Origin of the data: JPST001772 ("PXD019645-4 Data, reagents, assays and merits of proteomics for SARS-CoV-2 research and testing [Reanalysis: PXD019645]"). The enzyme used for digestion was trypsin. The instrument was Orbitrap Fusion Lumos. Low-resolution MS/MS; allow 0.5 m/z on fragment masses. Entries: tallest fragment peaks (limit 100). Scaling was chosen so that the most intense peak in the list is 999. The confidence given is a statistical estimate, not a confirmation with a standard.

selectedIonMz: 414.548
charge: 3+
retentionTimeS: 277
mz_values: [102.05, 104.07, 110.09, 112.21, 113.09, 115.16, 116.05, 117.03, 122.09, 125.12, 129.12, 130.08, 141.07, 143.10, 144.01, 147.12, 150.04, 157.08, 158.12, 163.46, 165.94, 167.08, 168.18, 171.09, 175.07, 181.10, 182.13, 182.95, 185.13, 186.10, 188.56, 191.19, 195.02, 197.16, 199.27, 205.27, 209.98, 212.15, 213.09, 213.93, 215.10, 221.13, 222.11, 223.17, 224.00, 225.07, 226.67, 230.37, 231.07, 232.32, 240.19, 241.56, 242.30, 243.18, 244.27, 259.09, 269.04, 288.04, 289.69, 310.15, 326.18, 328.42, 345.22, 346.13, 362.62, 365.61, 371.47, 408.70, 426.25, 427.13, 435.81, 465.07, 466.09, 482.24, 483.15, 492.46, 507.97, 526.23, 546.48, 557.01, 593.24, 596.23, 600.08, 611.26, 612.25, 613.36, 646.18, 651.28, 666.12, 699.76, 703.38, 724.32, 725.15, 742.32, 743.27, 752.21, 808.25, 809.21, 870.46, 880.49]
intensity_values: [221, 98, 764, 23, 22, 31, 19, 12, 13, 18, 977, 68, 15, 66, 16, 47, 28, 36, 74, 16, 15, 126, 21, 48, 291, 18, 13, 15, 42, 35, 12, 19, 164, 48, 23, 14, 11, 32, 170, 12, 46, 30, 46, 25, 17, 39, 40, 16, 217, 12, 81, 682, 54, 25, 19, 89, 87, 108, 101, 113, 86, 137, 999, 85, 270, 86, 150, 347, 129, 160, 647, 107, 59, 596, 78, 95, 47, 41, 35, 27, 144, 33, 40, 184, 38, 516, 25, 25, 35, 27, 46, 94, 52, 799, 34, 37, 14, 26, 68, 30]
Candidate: EEIKEMHGLR
Match probability: 0.99
Other possibilities: nothing close
PTMs: none
Explained intensity: 60%
Bond coverage: 8 of 9
Order not shown by the fragments: none
Interpreted peaks: 102.05 a1; 104.07 immonium M; 110.09 immonium H; 157.08 y1-H2O; 175.07 y1; 231.07 a2; 241.56 y4++; 259.09 b2; 288.04 y2; 345.22 y3; 362.62 y6-H2O++; 408.70 p-H2O+++; 435.81 y7++; 482.24 y4; 483.15 y4 13C; 492.46 y8++; 611.26 b5-H2O; 613.36 y5; 724.32 y6-H2O; 725.15 y6-H2O 13C; 742.32 y6; 870.46 y7